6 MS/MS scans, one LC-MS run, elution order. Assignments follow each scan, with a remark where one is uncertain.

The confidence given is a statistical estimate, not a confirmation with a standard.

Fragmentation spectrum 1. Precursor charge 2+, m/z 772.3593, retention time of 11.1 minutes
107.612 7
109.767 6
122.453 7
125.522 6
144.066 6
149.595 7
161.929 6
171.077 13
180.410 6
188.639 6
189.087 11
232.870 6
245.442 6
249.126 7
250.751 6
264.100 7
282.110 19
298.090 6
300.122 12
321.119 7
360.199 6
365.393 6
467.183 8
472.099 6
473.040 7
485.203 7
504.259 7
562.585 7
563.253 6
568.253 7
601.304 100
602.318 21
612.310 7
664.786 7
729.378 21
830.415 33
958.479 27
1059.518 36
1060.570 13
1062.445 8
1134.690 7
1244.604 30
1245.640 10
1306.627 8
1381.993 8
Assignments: 360.199 = y3; 504.259 = y5; 601.304 = y6; 729.378 = y7; 830.415 = y8; 958.479 = y9; 1059.518 = y10; 1244.604 = y12; 300.122 = b2; 485.203 = b4; 282.110 = b2-H2O; 467.183 = b4-H2O; 144.066 = a1
What it could be:
  (+42.01)-EQGQTQTQPGSGQR - 99%
Calculated mass: 1542.7023 Da
Protein: Cornulin (CRNN, Q9UBG3)
Location: 373-386

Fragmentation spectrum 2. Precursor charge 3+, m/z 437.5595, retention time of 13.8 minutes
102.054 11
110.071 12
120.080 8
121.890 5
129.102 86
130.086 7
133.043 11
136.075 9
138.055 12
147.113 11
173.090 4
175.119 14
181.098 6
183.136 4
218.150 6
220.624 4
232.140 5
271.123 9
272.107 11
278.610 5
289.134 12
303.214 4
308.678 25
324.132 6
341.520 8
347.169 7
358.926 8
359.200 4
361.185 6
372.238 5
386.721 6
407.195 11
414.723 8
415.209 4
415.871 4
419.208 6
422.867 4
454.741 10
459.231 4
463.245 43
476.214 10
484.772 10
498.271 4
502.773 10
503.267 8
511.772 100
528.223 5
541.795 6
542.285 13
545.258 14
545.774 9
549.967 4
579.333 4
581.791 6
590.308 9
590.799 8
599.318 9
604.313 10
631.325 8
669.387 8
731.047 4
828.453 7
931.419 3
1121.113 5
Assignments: 175.119 = y1; 232.140 = y2; 347.169 = y3; 503.267 = y4; 308.678 = y5 2+; 414.723 = y7 2+; 463.245 = y8 2+; 511.772 = y9 2+; 341.520 = y9 3+; 289.134 = b2; 599.318 = y5-NH3; 502.773 = y9-H2O 2+; 271.123 = b2-H2O; 272.107 = b2-NH3; 133.043 = a1; 407.195 = internal PPPD
What it could be:
  C(+57.02)KPPPDIRN(+0.98)GR - 98%
Calculated mass: 1309.6561 Da
Protein: C4b-binding protein alpha chain (C4BPA, P04003)
Location: 175-185

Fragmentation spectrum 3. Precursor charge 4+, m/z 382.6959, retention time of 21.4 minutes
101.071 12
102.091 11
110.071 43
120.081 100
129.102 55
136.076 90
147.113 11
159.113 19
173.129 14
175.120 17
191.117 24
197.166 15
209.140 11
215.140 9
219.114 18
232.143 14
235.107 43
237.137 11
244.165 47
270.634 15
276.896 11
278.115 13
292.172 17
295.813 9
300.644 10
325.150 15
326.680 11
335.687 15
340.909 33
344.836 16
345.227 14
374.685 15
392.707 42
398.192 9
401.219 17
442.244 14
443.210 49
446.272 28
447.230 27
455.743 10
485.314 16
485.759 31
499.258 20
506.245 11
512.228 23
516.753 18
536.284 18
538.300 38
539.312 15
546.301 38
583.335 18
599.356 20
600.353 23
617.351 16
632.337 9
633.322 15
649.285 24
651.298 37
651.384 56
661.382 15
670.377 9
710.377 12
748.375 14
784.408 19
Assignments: 175.120 = y1; 232.143 = y2; 345.227 = y3; 446.272 = y4; 583.335 = y5; 292.172 = y5 2+; 335.687 = y6 2+; 784.408 = y7; 392.707 = y7 2+; 442.244 = y8 2+; 485.759 = y9 2+; 326.680 = y6-H2O 2+; 270.634 = b4-H2O 2+; 110.071 = immonium H
What it could be:
  Q(+0.98)WKNSVNSHTIGR - 55%
  QWKN(+0.98)SVNSHTIGR - 40%
Same sequence; the site is what is uncertain.
Protein: Protein-glutamine gamma-glutamyltransferase E (TGM3, Q08188)
Location: 409-421

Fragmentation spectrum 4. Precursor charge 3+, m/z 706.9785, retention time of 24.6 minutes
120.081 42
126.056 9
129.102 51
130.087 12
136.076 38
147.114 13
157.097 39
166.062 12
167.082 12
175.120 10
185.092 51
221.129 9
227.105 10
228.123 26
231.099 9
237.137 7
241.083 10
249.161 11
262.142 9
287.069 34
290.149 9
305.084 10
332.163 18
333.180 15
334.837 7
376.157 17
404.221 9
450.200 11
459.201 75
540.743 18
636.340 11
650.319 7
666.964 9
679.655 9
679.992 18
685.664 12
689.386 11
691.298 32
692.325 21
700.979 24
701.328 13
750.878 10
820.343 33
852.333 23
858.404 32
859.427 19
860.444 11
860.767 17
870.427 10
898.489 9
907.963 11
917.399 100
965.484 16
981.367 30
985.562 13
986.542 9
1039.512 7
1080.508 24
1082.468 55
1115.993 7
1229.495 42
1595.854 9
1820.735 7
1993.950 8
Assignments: 175.120 = y1; 691.298 = y6; 820.343 = y7; 917.399 = y8; 459.201 = y8 2+; 540.743 = y9 2+; 858.404 = y14 2+; 305.084 = b2; 450.200 = y8-H2O 2+; 241.083 = b2-CH4SO; 287.069 = b2-H2O; 376.157 = a3; 700.979 = prec-H2O 3+; 136.076 = immonium Y
What it could be:
  (+42.01)-M(+15.99)DVTDKYKYPEGSDQER - 90%
Calculated mass: 2117.9212 Da
Protein: Protein-glutamine gamma-glutamyltransferase E (TGM3, Q08188)
Location: 434-450

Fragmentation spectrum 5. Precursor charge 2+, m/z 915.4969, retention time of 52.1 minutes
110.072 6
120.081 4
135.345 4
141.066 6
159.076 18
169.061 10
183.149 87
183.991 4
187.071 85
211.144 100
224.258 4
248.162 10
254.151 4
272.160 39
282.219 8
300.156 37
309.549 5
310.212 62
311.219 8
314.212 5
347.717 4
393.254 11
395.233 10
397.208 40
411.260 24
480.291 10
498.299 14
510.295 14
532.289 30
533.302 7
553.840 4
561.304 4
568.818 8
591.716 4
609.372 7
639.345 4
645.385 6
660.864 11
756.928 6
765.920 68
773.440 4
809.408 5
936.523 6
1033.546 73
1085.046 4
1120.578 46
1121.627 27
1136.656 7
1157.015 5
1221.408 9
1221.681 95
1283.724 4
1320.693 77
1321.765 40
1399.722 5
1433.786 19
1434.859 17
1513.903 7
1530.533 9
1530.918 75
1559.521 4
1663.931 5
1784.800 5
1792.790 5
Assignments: 248.162 = y2; 395.233 = y3; 532.289 = y4; 773.440 = y6; 1033.546 = y8; 1120.578 = y9; 1320.693 = y11; 1433.786 = y12; 765.920 = y13 2+; 187.071 = b2; 300.156 = b3; 397.208 = b4; 510.295 = b5; 609.372 = b6; 756.928 = y13-H2O 2+; 169.061 = b2-H2O; 159.076 = a2; 272.160 = a3; 183.149 = internal IP-CO; 211.144 = internal IP; 310.212 = internal PIV; 411.260 = internal PIVT; 110.072 = immonium H; 120.081 = immonium F
What it could be:
  (+42.01)-SGIPIVTSPYQIHFTK - 99%
Calculated mass: 1828.9723 Da
Protein: Complement C3 (C3, P01024)
Location: 344-359

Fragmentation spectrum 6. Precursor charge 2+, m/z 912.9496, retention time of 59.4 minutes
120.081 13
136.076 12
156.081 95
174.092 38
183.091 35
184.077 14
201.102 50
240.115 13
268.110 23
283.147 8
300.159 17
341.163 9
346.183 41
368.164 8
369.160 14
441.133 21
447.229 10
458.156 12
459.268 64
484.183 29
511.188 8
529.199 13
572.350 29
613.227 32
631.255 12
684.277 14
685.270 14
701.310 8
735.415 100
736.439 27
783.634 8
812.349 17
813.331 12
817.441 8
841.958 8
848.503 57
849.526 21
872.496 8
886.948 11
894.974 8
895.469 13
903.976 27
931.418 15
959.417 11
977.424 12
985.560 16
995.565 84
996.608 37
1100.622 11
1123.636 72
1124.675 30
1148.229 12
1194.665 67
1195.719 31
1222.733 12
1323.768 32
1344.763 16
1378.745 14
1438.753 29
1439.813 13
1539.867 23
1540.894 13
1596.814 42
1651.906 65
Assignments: 346.183 = y3; 459.268 = y4; 572.350 = y5; 735.415 = y6; 848.503 = y7; 995.565 = y8; 1123.636 = y9; 1194.665 = y10; 1438.753 = y12; 1596.814 = y14; 268.110 = b2-H2O; 369.160 = b3-H2O; 484.183 = b4-H2O; 613.227 = b5-H2O; 201.102 = a1; 120.081 = immonium F; 136.076 = immonium Y
What it could be:
  (+42.01)-WGTDEAQFIYILGNR - 99%
Calculated mass: 1823.8842 Da
Protein: Annexin A6 (ANXA6, P08133)
Location: 192-206

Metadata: Source species: Homo sapiens. The study builds a mass spectrometry based draft of the human proteome from many human tissues, body fluids and cell lines, with the aim of detecting as many proteins as possible, including 'missing proteins'. These runs appear to be the adopted collection in which each sample was split into about 24 fractions, each measured separately. Protease for the digest: trypsin. Fragmentation used: HCD.